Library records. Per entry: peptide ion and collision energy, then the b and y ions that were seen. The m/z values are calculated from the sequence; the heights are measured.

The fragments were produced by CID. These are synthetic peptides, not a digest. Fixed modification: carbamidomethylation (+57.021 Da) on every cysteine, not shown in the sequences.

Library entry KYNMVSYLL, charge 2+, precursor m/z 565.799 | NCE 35
peak 245.186 15 "y2+"
peak 269.128 1 "b4++"
peak 292.166 1 "b2+"
peak 318.662 1 "b5++"
peak 362.178 1 "b6++"
peak 406.208 2 "b3+"
peak 408.249 7 "y3+"
peak 443.710 11 "b7++"
peak 495.281 33 "y4+"
peak 500.252 100 "b8++"
peak 537.249 19 "b4+"
peak 594.350 8 "y5+"
peak 636.317 50 "b5+"
peak 723.349 11 "b6+"
peak 725.390 3 "y6+"
peak 839.433 1 "y7+"
peak 886.413 47 "b7+"
peak 999.497 52 "b8+"
peak 1002.496 1 "y8+"

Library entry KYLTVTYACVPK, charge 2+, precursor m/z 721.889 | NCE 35
peak 244.166 39 "y2+"
peak 292.166 10 "b2+"
peak 343.234 9 "y3+"
peak 369.186 11 "y6++"
peak 405.250 13 "b3+"
peak 435.242 4 "b7++"
peak 469.244 3 "y8++"
peak 470.761 5 "b8++"
peak 503.265 18 "y4+"
peak 506.297 17 "b4+"
peak 574.302 24 "y5+"
peak 576.310 9 "y10++"
peak 600.310 10 "b10++"
peak 605.366 48 "b5+"
peak 648.836 13 "b11++"
peak 706.413 23 "b6+"
peak 737.365 29 "y6+"
peak 838.413 100 "y7+"
peak 869.477 4 "b7+"
peak 937.481 56 "y8+"
peak 940.514 13 "b8+"
peak 1038.529 75 "y9+"
peak 1100.544 11 "b9+"
peak 1151.613 55 "y10+"
peak 1199.613 80 "b10+"
peak 1296.666 4 "b11+"
peak 1314.676 73 "y11+"

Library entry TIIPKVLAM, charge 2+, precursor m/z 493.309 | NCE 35
peak 150.058 4 "y1+"
peak 215.139 52 "b2+"
peak 221.095 3 "y2+"
peak 277.189 1 "b5++"
peak 281.175 1 "y5++"
peak 328.223 39 "b3+"
peak 334.180 1 "y3+"
peak 383.265 1 "b7++"
peak 386.243 28 "y7++"
peak 418.784 6 "b8++"
peak 425.276 1 "b4+"
peak 433.248 2 "y4+"
peak 442.786 1 "y8++"
peak 553.371 1 "b5+"
peak 561.343 1 "y5+"
peak 652.439 2 "b6+"
peak 658.396 100 "y6+"
peak 765.523 5 "b7+"
peak 771.480 71 "y7+"
peak 836.560 12 "b8+"

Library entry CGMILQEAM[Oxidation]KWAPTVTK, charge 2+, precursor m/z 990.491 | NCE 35
peak 347.229 10 "y3+"
peak 349.100 26 "b3+"
peak 448.277 4 "y4+"
peak 462.184 10 "b4+"
peak 539.292 5 "y9++"
peak 545.329 84 "y5+"
peak 575.268 25 "b5+"
peak 616.366 54 "y6+"
peak 639.332 6 "y11++"
peak 703.327 18 "b6+"
peak 703.361 18 "y12++"
peak 718.330 18 "b12++"
peak 759.903 40 "y13++"
peak 766.857 2 "b13++"
peak 802.446 49 "y7+"
peak 816.445 23 "y14++"
peak 817.380 31 "b14++"
peak 832.369 22 "b7+"
peak 866.915 8 "b15++"
peak 881.965 4 "y15++"
peak 903.406 29 "b8+"
peak 910.476 11 "y16++"
peak 917.438 18 "b16++"
peak 930.541 27 "y8+"
peak 1050.442 16 "b9+"
peak 1077.576 19 "y9+"
peak 1148.613 39 "y10+"
peak 1178.537 13 "b10+"
peak 1277.656 32 "y11+"
peak 1364.616 26 "b11+"
peak 1405.714 53 "y12+"
peak 1435.653 100 "b12+"
peak 1518.798 45 "y13+"
peak 1532.706 2 "b13+"
peak 1631.883 4 "y14+"
peak 1633.754 6 "b14+"
peak 1732.822 8 "b15+"
peak 1762.923 1 "y15+"
peak 1833.870 7 "b16+"

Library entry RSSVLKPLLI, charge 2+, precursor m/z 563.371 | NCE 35
peak 244.140 1 "b2+"
peak 245.186 13 "y2+"
peak 272.166 1 "b5++"
peak 331.172 2 "b3+"
peak 336.214 1 "b6++"
peak 348.755 1 "y6++"
peak 358.270 1 "y3+"
peak 398.289 3 "y7++"
peak 430.241 20 "b4+"
peak 441.282 35 "b8++"
peak 455.323 29 "y4+"
peak 497.824 100 "b9++"
peak 543.325 68 "b5+"
peak 583.418 4 "y5+"
peak 671.420 92 "b6+"
peak 696.502 2 "y6+"
peak 768.473 1 "b7+"
peak 795.570 1 "y7+"
peak 881.557 14 "b8+"
peak 882.602 4 "y8+"
peak 969.634 2 "y9+"
peak 994.641 5 "b9+"

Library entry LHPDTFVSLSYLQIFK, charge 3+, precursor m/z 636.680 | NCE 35
peak 204.136 1 "y3++"
peak 232.119 1 "b4++"
peak 251.150 12 "b2+"
peak 268.166 1 "y4++"
peak 294.181 26 "y2+"
peak 348.203 1 "b3+"
peak 356.177 1 "b6++"
peak 405.711 16 "b7++"
peak 406.239 16 "y6++"
peak 407.265 21 "y3+"
peak 449.227 21 "b8++"
peak 449.755 21 "y7++"
peak 463.230 2 "b4+"
peak 505.769 17 "b9++"
peak 506.297 31 "y8++"
peak 535.324 61 "y4+"
peak 549.285 80 "b10++"
peak 549.813 80 "y9++"
peak 564.278 5 "b5+"
peak 599.348 12 "y10++"
peak 630.817 7 "b11++"
peak 648.408 54 "y5+"
peak 687.359 57 "b12++"
peak 711.346 17 "b6+"
peak 723.406 2 "y12++"
peak 751.388 41 "b13++"
peak 807.930 81 "b14++"
peak 810.414 25 "b7+"
peak 811.471 67 "y6+"
peak 829.445 22 "y14++"
peak 881.464 100 "b15++"
peak 897.446 16 "b8+"
peak 898.503 98 "y7+"
peak 1010.531 8 "b9+"
peak 1011.587 12 "y8+"
peak 1097.563 3 "b10+"
peak 1098.619 12 "y9+"
peak 1197.688 1 "y10+"
peak 1260.626 2 "b11+"
peak 1501.769 1 "b13+"

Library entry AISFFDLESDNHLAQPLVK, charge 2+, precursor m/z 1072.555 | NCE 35
peak 359.265 2 "y3+"
peak 419.229 2 "b4+"
peak 456.318 86 "y4+"
peak 510.303 1 "y9++"
peak 566.297 14 "b5+"
peak 584.377 12 "y5+"
peak 611.333 4 "y11++"
peak 655.414 30 "y6+"
peak 675.854 4 "y12++"
peak 681.324 15 "b6+"
peak 732.396 9 "y13++"
peak 745.352 1 "b13++"
peak 768.498 28 "y7+"
peak 780.870 1 "b14++"
peak 789.910 13 "y14++"
peak 794.408 12 "b7+"
peak 844.899 6 "b15++"
peak 863.444 25 "y15++"
peak 893.426 7 "b16++"
peak 905.557 29 "y8+"
peak 923.451 11 "b8+"
peak 936.978 35 "y16++"
peak 949.968 12 "b17++"
peak 980.494 53 "y17++"
peak 999.502 11 "b18++"
peak 1010.483 7 "b9+"
peak 1019.600 51 "y9+"
peak 1125.510 7 "b10+"
peak 1134.627 23 "y10+"
peak 1221.659 79 "y11+"
peak 1239.553 5 "b11+"
peak 1350.701 50 "y12+"
peak 1376.612 30 "b12+"
peak 1463.785 33 "y13+"
peak 1489.696 32 "b13+"
peak 1560.733 48 "b14+"
peak 1578.812 19 "y14+"
peak 1688.792 100 "b15+"
peak 1725.881 7 "y15+"
peak 1785.844 1 "b16+"
peak 1898.928 7 "b17+"
peak 1959.981 1 "y17+"
peak 1997.997 6 "b18+"

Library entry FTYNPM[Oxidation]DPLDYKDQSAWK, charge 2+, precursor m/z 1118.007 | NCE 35
peak 333.192 1 "y2+"
peak 404.229 1 "y3+"
peak 412.187 1 "b3+"
peak 491.261 2 "y4+"
peak 526.230 4 "b4+"
peak 619.320 9 "y5+"
peak 623.282 1 "b5+"
peak 627.312 1 "y10++"
peak 675.838 3 "y11++"
peak 733.352 1 "y12++"
peak 734.347 5 "y6+"
peak 770.318 1 "b6+"
peak 806.869 1 "y13++"
peak 855.396 32 "y14++"
peak 862.442 5 "y7+"
peak 872.880 1 "b14++"
peak 885.345 29 "b7+"
peak 912.417 14 "y15++"
peak 916.396 1 "b15++"
peak 951.914 1 "b16++"
peak 982.398 1 "b8+"
peak 993.949 12 "y16++"
peak 1025.505 41 "y8+"
peak 1044.473 3 "y17++"
peak 1044.954 3 "b17++"
peak 1095.482 5 "b9+"
peak 1140.532 6 "y9+"
peak 1210.509 15 "b10+"
peak 1253.616 1 "y10+"
peak 1350.669 100 "y11+"
peak 1373.572 3 "b11+"
peak 1465.696 5 "y12+"
peak 1501.667 1 "b12+"
peak 1612.731 1 "y13+"
peak 1616.694 10 "b13+"
peak 1709.784 18 "y14+"
peak 1744.752 2 "b14+"
peak 1823.827 1 "y15+"
peak 1831.784 1 "b15+"
peak 1902.821 2 "b16+"
peak 1986.890 1 "y16+"

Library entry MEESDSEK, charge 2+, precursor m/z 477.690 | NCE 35
peak 239.611 1 "y4++"
peak 261.090 35 "b2+"
peak 276.155 3 "y2+"
peak 283.127 1 "y5++"
peak 363.187 7 "y3+"
peak 390.133 10 "b3+"
peak 412.169 4 "y7++"
peak 565.246 15 "y5+"
peak 592.192 11 "b5+"
peak 679.224 3 "b6+"
peak 694.289 100 "y6+"
peak 808.267 1 "b7+"
peak 823.332 34 "y7+"

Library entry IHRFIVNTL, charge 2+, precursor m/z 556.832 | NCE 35
peak 233.150 7 "y2+"
peak 251.150 9 "b2+"
peak 334.206 1 "b5++"
peak 347.193 5 "y3+"
peak 383.740 3 "b6++"
peak 407.251 7 "b3+"
peak 446.261 5 "y4+"
peak 491.285 100 "b8++"
peak 500.290 21 "y8++"
peak 554.320 1 "b4+"
peak 559.345 1 "y5+"
peak 667.404 35 "b5+"
peak 706.413 3 "y6+"
peak 766.472 40 "b6+"
peak 862.515 15 "y7+"
peak 880.515 14 "b7+"
peak 981.563 1 "b8+"
peak 999.573 1 "y8+"